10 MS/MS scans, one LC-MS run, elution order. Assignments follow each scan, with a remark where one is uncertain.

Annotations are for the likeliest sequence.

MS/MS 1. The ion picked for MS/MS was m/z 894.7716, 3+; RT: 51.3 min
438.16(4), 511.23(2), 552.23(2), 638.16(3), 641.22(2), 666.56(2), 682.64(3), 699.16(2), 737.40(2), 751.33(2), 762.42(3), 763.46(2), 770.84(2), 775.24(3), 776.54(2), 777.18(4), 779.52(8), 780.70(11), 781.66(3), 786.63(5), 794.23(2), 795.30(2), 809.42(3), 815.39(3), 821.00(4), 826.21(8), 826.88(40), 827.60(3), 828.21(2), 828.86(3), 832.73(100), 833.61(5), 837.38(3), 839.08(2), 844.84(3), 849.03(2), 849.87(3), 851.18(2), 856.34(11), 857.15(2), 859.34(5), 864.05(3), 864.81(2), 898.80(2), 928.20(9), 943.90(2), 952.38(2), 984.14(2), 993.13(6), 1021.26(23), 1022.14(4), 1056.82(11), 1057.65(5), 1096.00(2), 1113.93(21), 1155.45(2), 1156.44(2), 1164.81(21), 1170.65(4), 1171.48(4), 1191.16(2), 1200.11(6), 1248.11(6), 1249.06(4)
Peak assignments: 438.16 = b5-18 | 641.22 = b7 | 809.42 = b9-18 | 832.73 = y23(3+) | 856.34 = y24(3+) | 928.20 = y16(2+) | 1021.26 = y18(2+) | 1056.82 = y19(2+) | 1113.93 = y20(2+) | 1248.11 = y23(2+)
What it could be:
- DAPATNAGEAEEEEGWTKIGKGRKH selected as M+1 (90%)
Mods: none; Stretches of unproven order: P3-T5, G8-E9, A10-H25

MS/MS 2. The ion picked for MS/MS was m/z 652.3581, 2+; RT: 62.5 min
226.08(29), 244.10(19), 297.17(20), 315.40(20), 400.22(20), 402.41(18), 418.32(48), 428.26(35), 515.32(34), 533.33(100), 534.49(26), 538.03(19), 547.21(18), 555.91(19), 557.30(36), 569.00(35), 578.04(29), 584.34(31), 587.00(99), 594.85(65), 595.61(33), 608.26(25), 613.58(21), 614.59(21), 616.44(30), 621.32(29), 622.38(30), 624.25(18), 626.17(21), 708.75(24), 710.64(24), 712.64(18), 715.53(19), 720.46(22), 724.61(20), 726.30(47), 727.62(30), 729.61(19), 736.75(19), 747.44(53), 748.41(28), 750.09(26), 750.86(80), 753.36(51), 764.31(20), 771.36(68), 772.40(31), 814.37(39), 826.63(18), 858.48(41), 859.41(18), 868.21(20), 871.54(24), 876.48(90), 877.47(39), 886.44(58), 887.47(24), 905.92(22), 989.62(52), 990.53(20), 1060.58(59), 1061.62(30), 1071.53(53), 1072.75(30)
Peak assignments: 226.08 = b2-18 | 244.10 = b2 | 297.17 = b3-18 | 400.22 = a4 or y4-18 | 418.32 = y4 | 428.26 = b4 | 533.33 = y5 | 534.49 = y5 13C | 557.30 = b5 | 587.00 = b11(2+) | 594.85 = y11(2+) | 747.44 = y7 | 748.41 = y7 13C | 771.36 = b7 | 772.40 = b7 13C | 876.48 = y8 | 877.47 = y8 13C | 886.44 = b8 | 887.47 = b8 13C | 989.62 = y9 | 990.53 = y9 13C | 1060.58 = y10 | 1061.62 = y10 13C | 1071.53 = b10
What it could be:
- DKAIETLN(+0.98)GKTL (99%)
Mods: deamidation on N8; Stretches of unproven order: T6-L7, G9-K10

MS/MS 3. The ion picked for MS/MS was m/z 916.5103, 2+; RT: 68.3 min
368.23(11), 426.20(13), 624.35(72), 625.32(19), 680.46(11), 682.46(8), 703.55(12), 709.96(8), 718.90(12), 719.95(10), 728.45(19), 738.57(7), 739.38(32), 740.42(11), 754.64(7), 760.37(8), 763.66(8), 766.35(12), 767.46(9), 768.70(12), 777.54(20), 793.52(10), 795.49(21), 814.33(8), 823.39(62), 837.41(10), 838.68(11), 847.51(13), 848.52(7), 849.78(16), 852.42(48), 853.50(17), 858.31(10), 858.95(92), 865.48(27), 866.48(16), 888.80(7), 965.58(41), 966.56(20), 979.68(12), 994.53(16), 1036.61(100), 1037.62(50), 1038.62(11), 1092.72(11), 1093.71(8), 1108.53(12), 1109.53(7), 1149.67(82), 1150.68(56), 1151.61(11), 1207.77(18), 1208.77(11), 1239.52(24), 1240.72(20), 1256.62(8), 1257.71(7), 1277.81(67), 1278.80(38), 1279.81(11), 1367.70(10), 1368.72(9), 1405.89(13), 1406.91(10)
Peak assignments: 426.20 = b5 | 624.35 = y5 | 625.32 = y5 13C | 682.46 = b7 | 703.55 = y12(2+) | 739.38 = y6 | 740.42 = y6 13C | 777.54 = b8-18 | 795.49 = b8 | 823.39 = y15(2+) | 852.42 = y7 | 853.50 = y7 13C | 858.95 = y16(2+) | 965.58 = y8 | 966.56 = y8 13C | 979.68 = b10 | 1036.61 = y9 | 1037.62 = y9 13C | 1092.72 = b11 | 1093.71 = b11 13C | 1149.67 = y10 | 1150.68 = y10 13C | 1207.77 = b12 | 1208.77 = b12 13C | 1277.81 = y11 | 1278.80 = y11 13C | 1405.89 = y12 | 1406.91 = y12 13C
What it could be:
- DAPAAKKIAIIDSTNFR selected as M+1 (99%)
Mods: none; Stretches of unproven order: P3-A5, S13-R17

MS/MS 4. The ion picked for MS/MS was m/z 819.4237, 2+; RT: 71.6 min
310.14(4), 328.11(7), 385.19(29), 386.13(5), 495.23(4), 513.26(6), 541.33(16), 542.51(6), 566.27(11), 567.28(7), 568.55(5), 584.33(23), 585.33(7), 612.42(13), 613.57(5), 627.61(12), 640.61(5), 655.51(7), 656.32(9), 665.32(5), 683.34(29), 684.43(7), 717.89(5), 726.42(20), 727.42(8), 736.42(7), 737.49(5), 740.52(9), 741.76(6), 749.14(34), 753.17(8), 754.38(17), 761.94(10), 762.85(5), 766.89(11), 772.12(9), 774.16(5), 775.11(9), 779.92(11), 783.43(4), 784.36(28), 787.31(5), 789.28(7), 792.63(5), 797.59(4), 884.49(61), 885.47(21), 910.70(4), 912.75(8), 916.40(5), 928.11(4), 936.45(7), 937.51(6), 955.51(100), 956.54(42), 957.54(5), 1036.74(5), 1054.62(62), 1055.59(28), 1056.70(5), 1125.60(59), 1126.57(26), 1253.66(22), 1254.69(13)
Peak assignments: none made
What it could be: no confident match

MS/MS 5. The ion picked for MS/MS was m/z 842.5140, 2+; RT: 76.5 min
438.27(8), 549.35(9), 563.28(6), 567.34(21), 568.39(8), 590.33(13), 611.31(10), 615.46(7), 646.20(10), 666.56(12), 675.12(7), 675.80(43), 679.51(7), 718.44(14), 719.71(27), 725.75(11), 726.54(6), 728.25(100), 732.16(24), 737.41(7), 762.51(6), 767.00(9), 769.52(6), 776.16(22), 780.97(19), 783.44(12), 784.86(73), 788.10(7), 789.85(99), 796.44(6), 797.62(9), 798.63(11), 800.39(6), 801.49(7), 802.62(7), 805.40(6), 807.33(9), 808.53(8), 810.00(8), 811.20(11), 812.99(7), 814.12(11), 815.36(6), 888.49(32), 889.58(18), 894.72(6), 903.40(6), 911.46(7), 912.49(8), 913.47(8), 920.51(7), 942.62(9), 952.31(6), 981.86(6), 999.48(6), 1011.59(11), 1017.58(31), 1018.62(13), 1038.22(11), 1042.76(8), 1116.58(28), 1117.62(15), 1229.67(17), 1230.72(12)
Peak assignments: 549.35 = b5-18 | 567.34 = b5 | 568.39 = b5 13C | 590.33 = y5 | 615.46 = y11(2+) | 679.51 = y12(2+) | 718.44 = y6 | 728.25 = y13(2+) | 784.86 = y14(2+) | 789.85 = b14(2+) | 888.49 = y8 | 889.58 = y8 13C | 999.48 = y9-18 | 1017.58 = y9 | 1018.62 = y9 13C | 1116.58 = y10 | 1117.62 = y10 13C | 1229.67 = y11 | 1230.72 = y11 13C
What it could be:
- DLPKLVEGLKRLSKS selected as M+1 (99%)
Mods: none; Stretches of unproven order: G8-L9, R11-K14

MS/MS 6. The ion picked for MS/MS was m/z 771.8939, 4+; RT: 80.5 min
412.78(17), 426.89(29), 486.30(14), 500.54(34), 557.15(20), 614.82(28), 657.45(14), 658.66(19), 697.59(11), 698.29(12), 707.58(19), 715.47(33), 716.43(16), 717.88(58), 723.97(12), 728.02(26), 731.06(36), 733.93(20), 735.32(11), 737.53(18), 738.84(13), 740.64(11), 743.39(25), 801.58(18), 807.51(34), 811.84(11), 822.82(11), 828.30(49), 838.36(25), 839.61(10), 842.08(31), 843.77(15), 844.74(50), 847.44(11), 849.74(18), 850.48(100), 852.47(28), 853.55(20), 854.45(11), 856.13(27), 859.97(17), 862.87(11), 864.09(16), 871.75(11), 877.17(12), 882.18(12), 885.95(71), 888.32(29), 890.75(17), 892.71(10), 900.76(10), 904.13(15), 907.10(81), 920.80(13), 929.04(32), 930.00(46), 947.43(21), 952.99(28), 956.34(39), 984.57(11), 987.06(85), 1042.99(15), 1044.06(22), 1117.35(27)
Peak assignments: 426.89 = b8(2+) | 500.54 = b9(2+) | 715.47 = b7 | 716.43 = b7 13C | 852.47 = b8 | 853.55 = b8 13C | 862.87 = b16(2+) | 885.95 = y15(2+) | 900.76 = y7 | 929.04 = y16(2+) | 1042.99 = y18(2+)
What it could be:
- DLSSRGVHFLDSPELANQC(+57.02)GLSRKHIF selected as M+1 (75%)
- DLSSRGVHFLDSPELAN(+0.98)QC(+57.02)GLSRKHIF (10%)
The 1 Da shift has two readings: isotope or deamidation.

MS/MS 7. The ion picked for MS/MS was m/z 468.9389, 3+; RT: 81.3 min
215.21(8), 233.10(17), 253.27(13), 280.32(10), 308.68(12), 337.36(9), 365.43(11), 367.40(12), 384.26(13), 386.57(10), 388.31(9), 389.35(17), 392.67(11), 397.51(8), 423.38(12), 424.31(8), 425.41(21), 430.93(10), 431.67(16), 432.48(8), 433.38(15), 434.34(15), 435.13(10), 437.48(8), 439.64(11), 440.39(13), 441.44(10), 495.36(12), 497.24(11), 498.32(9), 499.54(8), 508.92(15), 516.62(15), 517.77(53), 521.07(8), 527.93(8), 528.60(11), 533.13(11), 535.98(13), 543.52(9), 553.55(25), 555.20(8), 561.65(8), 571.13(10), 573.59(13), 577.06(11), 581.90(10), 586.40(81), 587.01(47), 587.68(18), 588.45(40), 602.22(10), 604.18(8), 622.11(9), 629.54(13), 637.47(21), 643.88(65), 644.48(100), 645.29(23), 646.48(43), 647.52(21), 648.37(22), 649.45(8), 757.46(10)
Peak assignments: 389.35 = y3 | 440.39 = b4 | 497.24 = b5 | 508.92 = b9(2+) | 637.47 = b11(2+) | 644.48 = b6 | 645.29 = b6 13C | 648.37 = y5 | 649.45 = y5 13C | 757.46 = b7
What it could be:
- PRVSGFLMKKEL (99%)
Mods: none; Termini: one end was not made by the enzyme; Stretches of unproven order: P1-S4, M8-K9, K10-E11

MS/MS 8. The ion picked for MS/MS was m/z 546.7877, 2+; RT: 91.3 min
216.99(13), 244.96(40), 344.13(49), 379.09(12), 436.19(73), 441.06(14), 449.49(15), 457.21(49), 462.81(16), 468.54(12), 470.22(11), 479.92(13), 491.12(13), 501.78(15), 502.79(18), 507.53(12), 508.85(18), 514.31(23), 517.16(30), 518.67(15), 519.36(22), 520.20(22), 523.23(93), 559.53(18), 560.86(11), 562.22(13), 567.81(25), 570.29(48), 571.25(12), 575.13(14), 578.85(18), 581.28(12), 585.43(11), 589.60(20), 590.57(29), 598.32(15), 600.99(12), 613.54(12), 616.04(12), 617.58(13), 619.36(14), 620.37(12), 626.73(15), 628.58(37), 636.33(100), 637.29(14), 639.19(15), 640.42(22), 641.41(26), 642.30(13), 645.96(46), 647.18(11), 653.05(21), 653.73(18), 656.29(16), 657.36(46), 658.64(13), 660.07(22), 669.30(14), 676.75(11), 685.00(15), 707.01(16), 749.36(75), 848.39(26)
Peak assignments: 216.99 = a2 | 244.96 = b2 | 344.13 = b3 | 379.09 = y3 | 436.19 = y4 | 457.21 = b4 | 523.23 = y5 | 570.29 = b5 | 571.25 = b5 13C | 636.33 = y6 | 637.29 = y6 13C | 657.36 = b6 | 749.36 = y7 | 848.39 = y8
What it could be:
- DEVLLSGFGR (99%)
Mods: none; Termini: one end was not made by the enzyme; Stretches of unproven order: D1-E2, F8-R10

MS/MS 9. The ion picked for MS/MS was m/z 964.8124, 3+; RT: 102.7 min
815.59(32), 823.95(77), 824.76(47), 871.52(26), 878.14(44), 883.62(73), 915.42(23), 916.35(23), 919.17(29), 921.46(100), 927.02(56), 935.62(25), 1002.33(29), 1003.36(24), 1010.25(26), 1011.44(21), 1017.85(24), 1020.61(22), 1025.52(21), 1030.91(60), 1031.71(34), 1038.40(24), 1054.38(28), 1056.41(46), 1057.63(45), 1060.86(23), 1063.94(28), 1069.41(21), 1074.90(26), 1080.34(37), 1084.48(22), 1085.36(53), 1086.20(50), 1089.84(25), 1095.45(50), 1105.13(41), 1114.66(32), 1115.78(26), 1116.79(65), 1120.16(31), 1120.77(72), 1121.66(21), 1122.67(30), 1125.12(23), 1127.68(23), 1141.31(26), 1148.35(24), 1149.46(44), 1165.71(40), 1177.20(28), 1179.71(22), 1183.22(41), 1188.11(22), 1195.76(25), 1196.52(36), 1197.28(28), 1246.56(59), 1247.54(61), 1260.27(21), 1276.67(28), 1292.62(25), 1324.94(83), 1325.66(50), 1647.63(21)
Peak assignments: 823.95 = b14(2+) | 871.52 = b7 | 883.62 = b22(3+) | 919.17 = y15(2+) | 1020.61 = y8 | 1038.40 = b9-18 | 1056.41 = b9 | 1089.84 = y18(2+) | 1149.46 = y9 | 1196.52 = b20(2+) | 1246.56 = y10 | 1260.27 = b21(2+) | 1276.67 = b11 | 1324.94 = b22(2+)
What it could be:
- DTIAQWRNAGYQNQPEYQNLKELL (90%)
Mods: none; Termini: one end was not made by the enzyme; Stretches of unproven order: D1-W6, N8-A9, G10-Y11, Q12-Q14, Y17-L20

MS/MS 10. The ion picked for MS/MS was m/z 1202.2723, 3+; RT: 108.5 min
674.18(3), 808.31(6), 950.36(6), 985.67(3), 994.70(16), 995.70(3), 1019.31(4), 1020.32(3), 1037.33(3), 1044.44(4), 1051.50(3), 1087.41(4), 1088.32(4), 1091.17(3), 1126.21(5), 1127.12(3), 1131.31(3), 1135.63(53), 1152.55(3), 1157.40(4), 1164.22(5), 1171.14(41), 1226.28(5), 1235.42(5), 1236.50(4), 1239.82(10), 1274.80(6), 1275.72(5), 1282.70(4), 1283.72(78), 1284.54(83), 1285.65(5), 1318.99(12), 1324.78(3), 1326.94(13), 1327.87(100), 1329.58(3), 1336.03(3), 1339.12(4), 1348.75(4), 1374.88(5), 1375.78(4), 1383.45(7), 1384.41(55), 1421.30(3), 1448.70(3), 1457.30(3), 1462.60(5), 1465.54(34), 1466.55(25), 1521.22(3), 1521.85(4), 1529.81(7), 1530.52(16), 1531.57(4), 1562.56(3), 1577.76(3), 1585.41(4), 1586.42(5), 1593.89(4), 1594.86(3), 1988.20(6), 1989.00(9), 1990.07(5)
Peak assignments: 674.18 = b6 | 808.31 = y8 | 950.36 = b8 | 994.70 = y18(2+) | 1019.31 = b9-18 | 1020.32 = b9-18 13C | 1037.33 = b9 | 1283.72 = y24(2+) | 1318.99 = y25-17(2+) | 1326.94 = y25(2+) | 1348.75 = y13 | 1465.54 = y27(2+) | 1529.81 = y28(2+) | 1562.56 = b28(2+) | 1593.89 = y29(2+) | 1988.20 = y18
What it could be:
- DETAQEYLSPEAPALPWKEVTARVIKAESSSEA selected as M+2 (90%)
Mods: none; Stretches of unproven order: D1-A4, Y7-L8, P10-L15, P16-V20, T21-I25, K26-E28, S29-A33

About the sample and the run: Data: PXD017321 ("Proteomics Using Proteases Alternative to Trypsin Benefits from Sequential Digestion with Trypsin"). The specimen is from Schizosaccharomyces pombe OY26. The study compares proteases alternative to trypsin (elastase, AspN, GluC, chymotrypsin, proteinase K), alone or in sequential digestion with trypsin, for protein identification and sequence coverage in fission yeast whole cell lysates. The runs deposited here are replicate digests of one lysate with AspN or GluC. Digestion enzyme: Asp-N. Recorded with CID fragmentation (instrument: LTQ Orbitrap Elite). The fragment scans are low resolution (about ±0.5 m/z).